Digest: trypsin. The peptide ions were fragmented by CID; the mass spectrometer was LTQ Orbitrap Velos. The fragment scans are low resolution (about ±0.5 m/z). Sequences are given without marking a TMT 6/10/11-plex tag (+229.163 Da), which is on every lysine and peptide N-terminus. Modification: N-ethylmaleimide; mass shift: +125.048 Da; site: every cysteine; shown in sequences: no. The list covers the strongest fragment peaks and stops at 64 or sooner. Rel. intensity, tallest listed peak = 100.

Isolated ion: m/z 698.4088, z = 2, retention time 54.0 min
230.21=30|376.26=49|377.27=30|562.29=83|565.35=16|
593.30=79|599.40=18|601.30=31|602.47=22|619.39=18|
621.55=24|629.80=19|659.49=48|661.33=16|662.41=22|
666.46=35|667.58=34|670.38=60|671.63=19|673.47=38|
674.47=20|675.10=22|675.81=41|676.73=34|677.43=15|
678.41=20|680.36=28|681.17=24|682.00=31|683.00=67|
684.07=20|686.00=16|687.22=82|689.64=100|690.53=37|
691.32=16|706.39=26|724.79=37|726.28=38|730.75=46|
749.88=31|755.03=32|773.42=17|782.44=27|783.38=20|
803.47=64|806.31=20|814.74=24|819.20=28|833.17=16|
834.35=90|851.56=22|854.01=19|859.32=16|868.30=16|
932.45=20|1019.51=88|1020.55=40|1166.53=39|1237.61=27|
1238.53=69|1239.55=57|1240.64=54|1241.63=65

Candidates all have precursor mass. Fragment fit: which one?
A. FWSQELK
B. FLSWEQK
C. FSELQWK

Choice C (FSELQWK).

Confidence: almost certain
Ions assigned: {"376.26": "y1", "562.29": "y2", "803.47": "y4", "932.45": "y5", "1019.51": "y6", "593.30": "b3", "706.39": "b4", "834.35": "b5", "565.35": "a3", "678.41": "a4", "689.64": "precursor-H2O^2"}